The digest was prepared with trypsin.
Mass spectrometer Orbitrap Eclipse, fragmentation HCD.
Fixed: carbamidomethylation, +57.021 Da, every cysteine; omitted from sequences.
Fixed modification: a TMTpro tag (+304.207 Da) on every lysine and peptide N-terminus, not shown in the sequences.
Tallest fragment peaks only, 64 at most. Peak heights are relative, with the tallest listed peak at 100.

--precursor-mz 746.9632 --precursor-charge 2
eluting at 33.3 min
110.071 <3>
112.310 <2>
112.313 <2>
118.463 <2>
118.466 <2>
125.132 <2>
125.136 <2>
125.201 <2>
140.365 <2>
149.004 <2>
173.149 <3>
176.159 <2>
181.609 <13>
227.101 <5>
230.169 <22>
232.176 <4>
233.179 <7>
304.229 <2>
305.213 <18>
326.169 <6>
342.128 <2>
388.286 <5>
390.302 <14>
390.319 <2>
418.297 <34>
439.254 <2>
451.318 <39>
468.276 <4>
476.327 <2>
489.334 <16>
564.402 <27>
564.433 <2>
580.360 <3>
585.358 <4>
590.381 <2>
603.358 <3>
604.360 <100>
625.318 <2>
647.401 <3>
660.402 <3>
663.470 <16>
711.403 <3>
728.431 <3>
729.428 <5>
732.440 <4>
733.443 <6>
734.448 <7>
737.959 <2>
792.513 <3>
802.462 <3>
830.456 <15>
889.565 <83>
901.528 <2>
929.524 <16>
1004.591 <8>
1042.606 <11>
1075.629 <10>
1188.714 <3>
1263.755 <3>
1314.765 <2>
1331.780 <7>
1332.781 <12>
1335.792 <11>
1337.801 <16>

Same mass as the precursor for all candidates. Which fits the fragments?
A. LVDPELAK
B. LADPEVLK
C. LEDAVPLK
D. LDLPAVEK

Answer: B
Series b and y, matched ions: 4 for A, 13 for B, 6 for C and 5 for D.

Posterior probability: 0.99
Assignments: 227.101 internal PE, 305.213 tag ion, 326.169 internal PEV, 342.128 internal DPE, 390.302 a1, 418.297 b1, 439.254 internal PEVL, 451.318 y1, 489.334 b2, 564.402 y2, 604.360 b3, 663.470 y3, 737.959 parent-18^2, 792.513 y4, 802.462 a5, 830.456 b5, 889.565 y5, 901.528 a6, 929.524 b6, 1004.591 y6, 1042.606 b7, 1075.629 y7